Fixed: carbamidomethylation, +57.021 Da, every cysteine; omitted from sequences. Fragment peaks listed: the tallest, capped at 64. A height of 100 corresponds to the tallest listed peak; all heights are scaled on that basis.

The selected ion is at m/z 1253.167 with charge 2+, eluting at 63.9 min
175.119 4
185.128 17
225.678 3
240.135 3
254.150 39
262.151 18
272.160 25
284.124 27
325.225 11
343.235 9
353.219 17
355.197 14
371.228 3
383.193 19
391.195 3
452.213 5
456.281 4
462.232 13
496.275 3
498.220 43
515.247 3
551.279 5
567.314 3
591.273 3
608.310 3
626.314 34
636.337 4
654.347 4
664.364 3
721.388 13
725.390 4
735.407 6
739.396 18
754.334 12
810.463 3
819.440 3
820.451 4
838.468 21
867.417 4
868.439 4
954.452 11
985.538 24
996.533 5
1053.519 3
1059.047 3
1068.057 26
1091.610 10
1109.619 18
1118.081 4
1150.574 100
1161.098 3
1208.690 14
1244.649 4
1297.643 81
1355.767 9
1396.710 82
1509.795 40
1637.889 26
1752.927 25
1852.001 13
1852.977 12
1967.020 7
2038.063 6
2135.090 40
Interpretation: LASVPADVDKIVFPVSIYEAESR
Chance of being right: 99%
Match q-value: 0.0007
From protein: TerD family protein (OGH68_10700, A0ABY6I829)
Location: 95-117
Organism: Streptomyces peucetius
Precursor neutral mass: 2504.319 Da
Termini: one end was not made by the enzyme
Peak labels: 175.119 y_1 +R, 262.151 y_2 +S, 391.195 y_3 +E, 462.232 y_4 +A, 591.273 y_5 +E, 754.334 y_6 +Y, 867.417 y_7 +I, 954.452 y_8 +S, 1053.519 y_9 +V, 1150.574 y_10 +P, 1297.643 y_11 +F, 1396.710 y_12 +V, 1509.795 y_13 +I, 1637.889 y_14 +K, 819.440 y_14^2+, 1752.927 y_15 +D, 1852.001 y_16 +V, 1967.020 y_17 +D, 2038.063 y_18 +A, 2135.090 y_19 +P, 1068.057 y_19^2+, 1161.098 y_21^2+ +SV, 185.128 b_2 +LA, 272.160 b_3 +S, 371.228 b_4 +V, 654.347 b_7 +PAD, 868.439 b_9 +VD, 996.533 b_10 +K, 1109.619 b_11 +I, 1208.690 b_12 +V, 1355.767 b_13 +F, 1059.047 y_19-H2O^2+, 254.150 b_3-H2O, 353.219 b_4-H2O, 636.337 b_7-H2O, 735.407 b_8-H2O, 1091.610 b_11-H2O, 343.235 a_4, 1244.649 p-NH3^2+, 284.124 internal PAD, 355.197 internal ASVP, 383.193 internal VPAD, 456.281 internal VDKI, 498.220 internal PADVD, 626.314 internal PADVDK

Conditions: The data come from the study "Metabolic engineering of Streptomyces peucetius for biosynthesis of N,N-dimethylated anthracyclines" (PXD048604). The analysed material came from Streptomyces peucetius subsp. caesius. The protease here was trypsin. Instrument: Q Exactive HF, HCD.